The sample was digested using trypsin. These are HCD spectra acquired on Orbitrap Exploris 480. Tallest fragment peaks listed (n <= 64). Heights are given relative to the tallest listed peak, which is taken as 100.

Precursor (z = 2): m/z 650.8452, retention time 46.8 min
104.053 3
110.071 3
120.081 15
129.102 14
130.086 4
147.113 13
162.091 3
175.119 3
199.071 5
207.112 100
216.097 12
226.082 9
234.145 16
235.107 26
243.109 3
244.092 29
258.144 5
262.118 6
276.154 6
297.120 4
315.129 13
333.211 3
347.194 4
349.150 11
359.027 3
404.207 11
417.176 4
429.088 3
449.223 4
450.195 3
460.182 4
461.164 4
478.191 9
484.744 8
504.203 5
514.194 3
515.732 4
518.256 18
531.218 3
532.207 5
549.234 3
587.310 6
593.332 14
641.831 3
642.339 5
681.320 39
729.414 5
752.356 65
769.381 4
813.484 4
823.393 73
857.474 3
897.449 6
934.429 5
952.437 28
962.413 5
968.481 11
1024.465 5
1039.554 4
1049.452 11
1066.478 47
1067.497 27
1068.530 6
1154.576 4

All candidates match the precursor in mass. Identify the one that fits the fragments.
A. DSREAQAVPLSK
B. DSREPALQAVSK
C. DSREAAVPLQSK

B (DSREPALQAVSK).

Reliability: 0.99
Peaks accounted for: y1 +K 147.113; y2 +S 234.145; y3 +V 333.211; y8 813.484; y11²⁺ +SRE 593.332; b7 769.381; b8 +Q 897.449; b8²⁺ 449.223; b9 +A 968.481; b9²⁺ 484.744; b11 +VS 1154.576; y1-H2O 129.102; y1-NH3 130.086; b7-NH3 752.356; precursor-H2O²⁺ 641.831; precursor-NH3²⁺ 642.339; internal AVS 258.144
Further peaks fit a co-eluting peptide: SFNEAAYNGAEK, 2+, precursor 650.79. Ions: b2 235.107; y2 276.154; y3 347.194; b3 349.150; b4 478.191; y5 518.256; y6 681.320; y8 823.393; y9 952.437; y10 1066.478